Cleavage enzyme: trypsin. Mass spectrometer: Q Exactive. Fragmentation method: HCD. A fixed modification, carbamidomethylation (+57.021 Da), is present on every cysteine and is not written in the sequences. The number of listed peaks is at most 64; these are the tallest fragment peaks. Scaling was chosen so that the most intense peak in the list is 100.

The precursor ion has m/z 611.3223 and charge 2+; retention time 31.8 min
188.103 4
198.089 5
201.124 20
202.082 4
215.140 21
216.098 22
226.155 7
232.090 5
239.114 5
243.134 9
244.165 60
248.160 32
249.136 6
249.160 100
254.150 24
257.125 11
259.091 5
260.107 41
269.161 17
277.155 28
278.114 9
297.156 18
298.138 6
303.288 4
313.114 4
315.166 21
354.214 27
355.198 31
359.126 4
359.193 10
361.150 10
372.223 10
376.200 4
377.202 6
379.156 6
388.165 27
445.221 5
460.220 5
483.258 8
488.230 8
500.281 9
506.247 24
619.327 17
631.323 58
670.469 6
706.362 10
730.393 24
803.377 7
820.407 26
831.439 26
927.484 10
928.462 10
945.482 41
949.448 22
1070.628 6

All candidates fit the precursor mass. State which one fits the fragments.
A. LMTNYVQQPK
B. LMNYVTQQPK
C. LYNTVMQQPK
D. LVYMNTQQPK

C, namely LYNTVMQQPK. Matches among the b and y ions: 4 for A, 3 for B, 8 for C and 3 for D.

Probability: 99%
Peak annotations: 188.103 (internal-NT-CO); 198.089 (internal-NT-H2O); 201.124 (internal-TV); 216.098 (internal-NT); 226.155 (y2-H2O); 244.165 (y2); 249.160 (a2); 257.125 (internal-QQ); 260.107 (internal-MQ); 277.155 (b2); 278.114 (internal-YN); 297.156 (internal-NTV-H2O); 315.166 (internal-NTV); 354.214 (y3-H2O); 355.198 (y3-NH3); 372.223 (y3); 388.165 (internal-MQQ); 460.220 (internal-TVMQ); 483.258 (y4-NH3); 500.281 (y4); 631.323 (y5); 730.393 (y6); 831.439 (y7); 928.462 (y8-NH3); 945.482 (y8)